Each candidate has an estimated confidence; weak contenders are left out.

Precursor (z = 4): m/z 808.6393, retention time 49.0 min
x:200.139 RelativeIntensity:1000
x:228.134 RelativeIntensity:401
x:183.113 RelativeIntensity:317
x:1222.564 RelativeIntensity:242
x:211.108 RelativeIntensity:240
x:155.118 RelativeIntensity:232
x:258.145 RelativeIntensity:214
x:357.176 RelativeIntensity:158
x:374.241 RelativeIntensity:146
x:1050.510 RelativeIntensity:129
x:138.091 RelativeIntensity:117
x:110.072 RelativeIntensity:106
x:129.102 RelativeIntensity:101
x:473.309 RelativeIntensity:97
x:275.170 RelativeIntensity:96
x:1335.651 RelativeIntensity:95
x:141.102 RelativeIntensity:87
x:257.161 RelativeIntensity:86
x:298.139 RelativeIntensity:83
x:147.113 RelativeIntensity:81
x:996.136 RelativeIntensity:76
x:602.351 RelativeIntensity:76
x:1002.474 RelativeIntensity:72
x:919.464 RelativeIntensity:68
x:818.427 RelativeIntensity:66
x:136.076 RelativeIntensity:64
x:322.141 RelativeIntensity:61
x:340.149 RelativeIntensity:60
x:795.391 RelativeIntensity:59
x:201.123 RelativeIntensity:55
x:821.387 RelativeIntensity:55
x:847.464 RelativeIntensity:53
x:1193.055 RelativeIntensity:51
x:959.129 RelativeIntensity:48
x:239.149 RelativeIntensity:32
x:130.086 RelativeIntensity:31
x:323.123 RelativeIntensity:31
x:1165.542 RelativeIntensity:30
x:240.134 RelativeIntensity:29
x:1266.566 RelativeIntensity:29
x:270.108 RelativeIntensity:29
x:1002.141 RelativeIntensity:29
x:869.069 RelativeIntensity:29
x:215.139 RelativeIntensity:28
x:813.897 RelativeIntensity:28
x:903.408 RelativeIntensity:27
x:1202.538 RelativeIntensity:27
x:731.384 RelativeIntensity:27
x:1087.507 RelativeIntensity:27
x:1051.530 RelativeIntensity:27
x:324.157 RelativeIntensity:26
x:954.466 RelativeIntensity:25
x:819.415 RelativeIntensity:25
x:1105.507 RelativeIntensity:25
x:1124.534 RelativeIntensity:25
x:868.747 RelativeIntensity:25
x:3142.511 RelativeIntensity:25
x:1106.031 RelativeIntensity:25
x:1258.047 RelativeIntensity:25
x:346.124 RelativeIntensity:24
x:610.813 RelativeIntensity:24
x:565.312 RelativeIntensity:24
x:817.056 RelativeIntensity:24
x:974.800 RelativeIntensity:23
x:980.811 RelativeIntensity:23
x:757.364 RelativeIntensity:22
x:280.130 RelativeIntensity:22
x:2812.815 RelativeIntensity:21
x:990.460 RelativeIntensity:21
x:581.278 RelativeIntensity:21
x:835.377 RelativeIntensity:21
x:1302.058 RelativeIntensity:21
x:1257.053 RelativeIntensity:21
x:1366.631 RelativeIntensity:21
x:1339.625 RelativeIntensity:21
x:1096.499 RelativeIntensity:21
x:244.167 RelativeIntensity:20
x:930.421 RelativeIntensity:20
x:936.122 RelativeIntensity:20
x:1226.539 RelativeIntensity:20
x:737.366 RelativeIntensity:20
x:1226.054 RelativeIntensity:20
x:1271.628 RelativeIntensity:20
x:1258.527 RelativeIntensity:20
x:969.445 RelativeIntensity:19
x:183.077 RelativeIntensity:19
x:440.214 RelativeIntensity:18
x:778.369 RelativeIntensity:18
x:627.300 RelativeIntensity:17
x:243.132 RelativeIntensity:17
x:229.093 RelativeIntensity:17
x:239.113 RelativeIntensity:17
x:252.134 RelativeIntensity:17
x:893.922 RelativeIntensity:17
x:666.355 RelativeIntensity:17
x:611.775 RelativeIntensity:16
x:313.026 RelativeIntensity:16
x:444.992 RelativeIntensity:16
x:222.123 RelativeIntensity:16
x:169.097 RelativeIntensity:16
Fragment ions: immonium H = 110.072, y1-H2O = 129.102, y1-NH3 = 130.086, immonium Y = 136.076, y2²⁺ = 138.091, y1 = 147.113, internal SL-H2O = 183.113, a2 = 200.139, internal SL = 201.123, b2-NH3 = 211.108, internal LE-CO = 215.139, b2 = 228.134, internal HT = 239.113, internal LE = 243.132, y2-H2O = 257.161, y2-NH3 = 258.145, y2 = 275.170, b3-NH3 = 340.149, internal SEE = 346.124, b3 = 357.176, y3 = 374.241, y4 = 473.309, y5 = 602.351, y11²⁺ = 611.775, y6 = 731.384, y7 = 818.427, y23³⁺ = 868.747, y16-H2O²⁺ = 893.922, y8 = 919.464, y26³⁺ = 959.129, y27³⁺ = 1002.141, y27³⁺ 13C = 1002.474, y9 = 1050.510, y19-H2O²⁺ = 1096.499, y19²⁺ = 1105.507, y10 = 1165.542, y11 = 1222.564, y12 = 1335.651
Proposed peptide: NLEASLGVHTYELAM[Oxidation]NHLGDMTSEEVVQK, probability 0.99
Precursor error: +1.8 ppm
Share of listed intensity explained: 70%
Order not shown by the fragments: N1-L2, A4-L6, G7-T10, Y11-H17

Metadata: The analysed material came from Homo sapiens. For these spectra the fragmentation method was HCD.